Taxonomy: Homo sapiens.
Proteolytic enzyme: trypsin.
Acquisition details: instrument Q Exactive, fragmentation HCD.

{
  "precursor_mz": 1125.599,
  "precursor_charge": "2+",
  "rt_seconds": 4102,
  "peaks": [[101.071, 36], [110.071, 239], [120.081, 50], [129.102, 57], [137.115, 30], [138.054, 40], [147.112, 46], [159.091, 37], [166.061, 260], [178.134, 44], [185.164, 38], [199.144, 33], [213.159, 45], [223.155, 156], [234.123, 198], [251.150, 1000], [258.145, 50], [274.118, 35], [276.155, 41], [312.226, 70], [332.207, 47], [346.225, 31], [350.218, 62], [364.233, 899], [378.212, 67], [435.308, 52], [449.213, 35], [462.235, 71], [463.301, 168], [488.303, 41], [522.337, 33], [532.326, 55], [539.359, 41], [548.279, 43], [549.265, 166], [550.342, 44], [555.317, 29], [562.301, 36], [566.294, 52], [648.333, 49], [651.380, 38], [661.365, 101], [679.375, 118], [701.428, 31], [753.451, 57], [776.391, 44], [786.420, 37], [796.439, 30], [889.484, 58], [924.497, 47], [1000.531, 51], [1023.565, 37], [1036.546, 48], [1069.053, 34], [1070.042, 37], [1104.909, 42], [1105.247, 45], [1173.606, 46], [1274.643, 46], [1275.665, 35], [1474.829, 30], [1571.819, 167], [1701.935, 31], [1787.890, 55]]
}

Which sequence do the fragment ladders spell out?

For precursor m/z 1125.599 and charge 2+: neutral mass 2249.183 Da.

Stepping through the y ions from the C-terminus, beginning from water plus a proton (19.018):
y1 147.112: +128.094 = K
y2 276.155: +129.043 = E
y3 462.235: +186.080 = W
y4 549.265: +87.030 = S
y5 648.333: +99.068 = V
y6 776.391: +128.058 = Q
y7 889.484: +113.093 = L/I
y8 1036.546: +147.062 = F
y9 1173.606: +137.060 = H
y10 1274.643: +101.037 = T
y? 1571.819: +297.176 = an open gap
y? 1787.890: +216.071 = possibly D + T, or E + S
What is left from the last y ion to MH+: 462.30 = an open gap

Starting from a proton (1.007), the b series reads from the N-terminus:
b2 251.150: +250.143 = possibly H + L/I
b3 364.233: +113.083 = L/I
b4 463.301: +99.068 = V
b6 679.375: +216.074 = possibly D + T, or E + S
b? 1701.935: +1022.560 = an open gap

Sequence with mass gaps: <250.143>LV<216.074><297.176>THFLQVSWEK. Any L could be I.

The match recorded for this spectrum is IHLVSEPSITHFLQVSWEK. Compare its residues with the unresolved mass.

IH accounts for the 250.143 gap (calc. 250.143).
SE accounts for the 216.074 gap (calc. 216.075).
PSI accounts for the 297.176 gap (calc. 297.169).
Its calculated mass is 2249.184 Da, and the precursor gives 2249.183.

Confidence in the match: 99%
Explained peaks:
immonium Q 101.071
immonium H 110.071
immonium F 120.081
y1-H2O 129.102
y1 147.112
immonium W 159.091
int(LV-CO) 185.164
int(LV) 213.159
a2 223.155
b2 251.150
y2-H2O 258.145
int(SW) 274.118
y2 276.155
b3-H2O 346.225
int(HLV) 350.218
b3 364.233
a4 435.308
y3 462.235
b4 463.301
b5-H2O 532.326
y4 549.265
y5 648.333
a6 651.380
b6-H2O 661.365
b6 679.375
y6 776.391
y13++ 786.420
y7 889.484
y17++ 1000.531
y8 1036.546
y18++ 1069.053
y9 1173.606
y10 1274.643
y13 1571.819
b15 1701.935
y15 1787.890